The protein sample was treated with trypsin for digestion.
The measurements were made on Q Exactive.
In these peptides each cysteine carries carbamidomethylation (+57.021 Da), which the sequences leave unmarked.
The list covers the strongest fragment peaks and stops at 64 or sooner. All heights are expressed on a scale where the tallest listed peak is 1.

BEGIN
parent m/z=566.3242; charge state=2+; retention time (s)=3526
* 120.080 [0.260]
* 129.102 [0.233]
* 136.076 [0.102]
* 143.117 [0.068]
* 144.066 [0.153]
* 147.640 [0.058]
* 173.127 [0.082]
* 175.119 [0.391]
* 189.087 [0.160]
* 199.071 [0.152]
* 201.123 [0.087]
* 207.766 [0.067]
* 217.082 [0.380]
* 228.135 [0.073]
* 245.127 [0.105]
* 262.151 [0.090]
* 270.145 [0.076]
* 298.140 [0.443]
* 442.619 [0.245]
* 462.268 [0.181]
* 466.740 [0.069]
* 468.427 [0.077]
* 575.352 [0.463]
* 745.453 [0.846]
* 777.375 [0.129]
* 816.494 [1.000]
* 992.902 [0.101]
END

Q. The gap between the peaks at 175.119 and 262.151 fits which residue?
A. That is a gap of 87.032, so it matches serine (S) (residue mass 87.032).

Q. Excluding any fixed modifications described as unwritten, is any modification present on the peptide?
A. None to report.

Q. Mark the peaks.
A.
- 175.119: y1 +R
- 262.151: y2 +S
- 462.268: y4 +SL
- 575.352: y5 +I
- 745.453: y7 +GL
- 816.494: y8 +A
- 217.082: b2 +DT
- 245.127: y2-NH3
- 199.071: b2-H2O
- 298.140: b3-H2O
- 189.087: a2
- 173.127: internal-TV-CO
- 201.123: internal-TV
- 228.135: internal-VAG

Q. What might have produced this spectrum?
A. DTVAGLISLSR [almost certain]

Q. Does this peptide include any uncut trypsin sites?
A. No missed sites.

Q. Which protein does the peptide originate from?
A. PPM-type phosphatase domain-containing protein (HMPREF9195_01936, A0AA87TEH6, Treponema medium), residues 259 to 269.

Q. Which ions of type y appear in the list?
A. y1, y2, y4, y5, y7 and y8.

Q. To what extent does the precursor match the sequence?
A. The theoretical value, m/z 566.3220, yields a relative error of +3.8 ppm.